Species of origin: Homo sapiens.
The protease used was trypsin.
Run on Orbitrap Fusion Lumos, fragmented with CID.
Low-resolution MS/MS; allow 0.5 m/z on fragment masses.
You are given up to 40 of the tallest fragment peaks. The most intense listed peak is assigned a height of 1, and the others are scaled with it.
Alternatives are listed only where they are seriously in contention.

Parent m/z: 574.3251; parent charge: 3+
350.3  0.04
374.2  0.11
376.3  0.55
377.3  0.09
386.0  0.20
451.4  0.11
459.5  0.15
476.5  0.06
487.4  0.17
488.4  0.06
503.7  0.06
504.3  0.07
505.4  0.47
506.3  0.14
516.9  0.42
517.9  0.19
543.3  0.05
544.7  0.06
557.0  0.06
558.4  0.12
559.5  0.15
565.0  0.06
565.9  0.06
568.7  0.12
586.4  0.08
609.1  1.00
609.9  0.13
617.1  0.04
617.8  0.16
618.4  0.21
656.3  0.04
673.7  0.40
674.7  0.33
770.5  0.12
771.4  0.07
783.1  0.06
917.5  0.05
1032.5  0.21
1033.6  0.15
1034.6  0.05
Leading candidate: [+229.1629]-NNQLAFDIAEK[+229.1629]
ID confidence: 99%
Theoretical neutral mass: 1719.9561 Da; Explained intensity: 69%; Species: Homo sapiens
Ions assigned: 376.3 y1, 377.3 y1 M+1, 386.0 b5++, 459.5 b6++, 476.5 y6++, 487.4 y2-H2O, 505.4 y2, 506.3 y2 M+1, 516.9 b7++, 558.4 a3 or y3-H2O, 559.5 y8-H2O++ or y3-NH3, 586.4 b3, 609.1 b9++, 673.7 b10++, 770.5 b5, 771.4 b5 M+1, 917.5 b6, 1032.5 b7, 1033.6 b7 M+1